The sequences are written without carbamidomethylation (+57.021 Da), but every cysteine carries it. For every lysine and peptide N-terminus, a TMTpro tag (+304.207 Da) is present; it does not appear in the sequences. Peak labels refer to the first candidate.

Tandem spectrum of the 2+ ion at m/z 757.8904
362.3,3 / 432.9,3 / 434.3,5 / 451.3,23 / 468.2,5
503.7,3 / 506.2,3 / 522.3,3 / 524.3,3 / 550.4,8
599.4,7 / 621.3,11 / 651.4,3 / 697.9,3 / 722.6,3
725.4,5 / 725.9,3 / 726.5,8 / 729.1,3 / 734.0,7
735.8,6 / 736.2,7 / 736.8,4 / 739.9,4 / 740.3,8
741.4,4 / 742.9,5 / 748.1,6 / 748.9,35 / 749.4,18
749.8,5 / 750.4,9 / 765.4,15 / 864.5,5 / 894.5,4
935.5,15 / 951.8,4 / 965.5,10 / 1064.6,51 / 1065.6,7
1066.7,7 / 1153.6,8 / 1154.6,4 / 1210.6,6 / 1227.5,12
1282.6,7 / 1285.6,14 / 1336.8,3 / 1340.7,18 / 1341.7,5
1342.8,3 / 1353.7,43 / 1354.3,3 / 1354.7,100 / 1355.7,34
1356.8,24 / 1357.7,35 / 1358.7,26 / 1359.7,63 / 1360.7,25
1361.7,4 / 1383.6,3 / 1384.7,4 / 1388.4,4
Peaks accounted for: 451.3: y3+ +YLR, 651.4: y5+ +AE, 765.4: y6+ +N, 894.5: y7+ +E, 965.5: y8+ +A, 1153.6: y10+ +ST, 362.3: b1+ +G, 550.4: b3+ +ST, 621.3: b4+ +A, 864.5: b6+ +EN, 935.5: b7+ +A, 1064.6: b8+ +E, 1227.5: b9+ +Y, 1340.7: b10+ +L, 434.3: y3-NH3+, 1210.6: b9-NH3+, 522.3: a3+, 748.9: precursor-H2O++, 1065.6: b8+ 13C, 1154.6: y10+ 13C, 1341.7: b10+ 13C
Leading candidate: GSTAENAEYLR
ID confidence: 0.99
Competing matches: none close
Modifications: only the fixed ones
Precursor mass error: -2.3 ppm
Explained intensity: 32%
Protein: Epidermal growth factor receptor (EGFR, P00533)
Protein positions: 1189-1199
Protein's organism: Homo sapiens

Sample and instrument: Origin (species): Homo sapiens. OOPS (AGPC phase partition) interfaces and inputs solubilised in RapiGest, reduced, alkylated, trypsin digested, TMTpro labelled, high-pH reverse-phase fractionated; nano-LC C18 on Orbitrap Eclipse, DDA with TMT MS2/MS3. The sample: material: cultured cells; mixed conditions: mesothelioma patient-derived cell lines 7T, 8T, 13T and healthy primary control cells. Enzyme: trypsin. Fragmentation by CID. Low-resolution MS/MS; allow 0.5 m/z on fragment masses.